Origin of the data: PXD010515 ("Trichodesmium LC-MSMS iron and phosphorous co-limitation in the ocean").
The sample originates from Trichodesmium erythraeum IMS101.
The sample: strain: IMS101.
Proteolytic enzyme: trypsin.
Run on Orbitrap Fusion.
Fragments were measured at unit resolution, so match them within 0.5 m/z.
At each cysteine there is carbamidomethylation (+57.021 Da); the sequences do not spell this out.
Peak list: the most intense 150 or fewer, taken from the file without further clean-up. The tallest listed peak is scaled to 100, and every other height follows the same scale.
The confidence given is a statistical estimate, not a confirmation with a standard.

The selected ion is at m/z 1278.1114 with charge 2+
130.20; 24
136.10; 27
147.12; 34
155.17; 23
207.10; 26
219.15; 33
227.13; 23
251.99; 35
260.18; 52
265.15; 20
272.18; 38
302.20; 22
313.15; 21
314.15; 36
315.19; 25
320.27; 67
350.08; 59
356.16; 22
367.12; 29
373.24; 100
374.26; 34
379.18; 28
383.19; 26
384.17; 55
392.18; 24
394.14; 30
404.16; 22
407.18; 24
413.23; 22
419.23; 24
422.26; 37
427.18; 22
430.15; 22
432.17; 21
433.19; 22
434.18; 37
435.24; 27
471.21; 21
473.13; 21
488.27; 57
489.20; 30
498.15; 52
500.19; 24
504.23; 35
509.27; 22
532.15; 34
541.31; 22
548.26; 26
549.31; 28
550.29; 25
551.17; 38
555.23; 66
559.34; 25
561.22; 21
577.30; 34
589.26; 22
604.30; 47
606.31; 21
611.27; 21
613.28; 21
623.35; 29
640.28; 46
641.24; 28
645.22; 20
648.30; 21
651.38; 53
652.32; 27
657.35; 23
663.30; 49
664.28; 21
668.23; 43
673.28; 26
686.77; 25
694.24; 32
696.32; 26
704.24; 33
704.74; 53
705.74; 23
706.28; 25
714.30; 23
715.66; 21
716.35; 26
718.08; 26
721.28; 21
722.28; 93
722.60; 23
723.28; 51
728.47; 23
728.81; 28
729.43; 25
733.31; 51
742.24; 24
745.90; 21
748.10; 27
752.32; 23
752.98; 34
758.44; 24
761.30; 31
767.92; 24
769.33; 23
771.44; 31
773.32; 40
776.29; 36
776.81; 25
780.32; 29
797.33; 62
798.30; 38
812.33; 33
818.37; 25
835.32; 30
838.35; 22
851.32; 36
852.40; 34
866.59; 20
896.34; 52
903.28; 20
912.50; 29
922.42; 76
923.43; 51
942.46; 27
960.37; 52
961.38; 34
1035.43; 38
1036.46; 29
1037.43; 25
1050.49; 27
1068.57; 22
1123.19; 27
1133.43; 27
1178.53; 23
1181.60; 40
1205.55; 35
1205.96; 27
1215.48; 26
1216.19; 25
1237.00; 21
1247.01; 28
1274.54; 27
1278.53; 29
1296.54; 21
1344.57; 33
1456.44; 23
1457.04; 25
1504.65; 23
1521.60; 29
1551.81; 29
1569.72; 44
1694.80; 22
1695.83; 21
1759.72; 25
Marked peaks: 147.12 [y1+ +K] | 260.18 [y2+ +L] | 373.24 [y3+ +L] | 488.27 [y4+ +D] | 651.38 [y5+ +Y] | 722.28 [y6+ +A] | 851.32 [y7+ +E] | 922.42 [y8+ +A] | 1035.43 [y9+ +I] | 384.17 [b3+ +M[Oxidation]VH] | 498.15 [b4+ +N] | 555.23 [b5+ +G] | 668.23 [b6+ +I] | 797.33 [b7+ +E] | 960.37 [b8+ +Y] | 471.21 [y4-NH3+] | 780.32 [b7-NH3+] | 942.46 [b8-H2O+] | 219.15 [a2+] | 356.16 [a3+] | 769.33 [a7+] | 640.28 [a6+ or b11++] | 136.10 [immonium Y] | 374.26 [y3+ isotope] | 652.32 [y5+ isotope] | 798.30 [b7+ isotope] | 923.43 [y8+ isotope] | 961.38 [b8+ isotope] | 1036.46 [y9+ isotope]
Rank 1: M[Oxidation]VHNGIEYGDM[Oxidation]QLIAEAYDLLK (secure, 99%)
Mods: oxidation on M1 and oxidation on M11
Molecular formula: C112H175N27O37S2
Calculated mass: 2554.2084 Da
Intensity explained: 28%
Organism: Trichodesmium erythraeum
Measured neutral mass: 2554.208 Da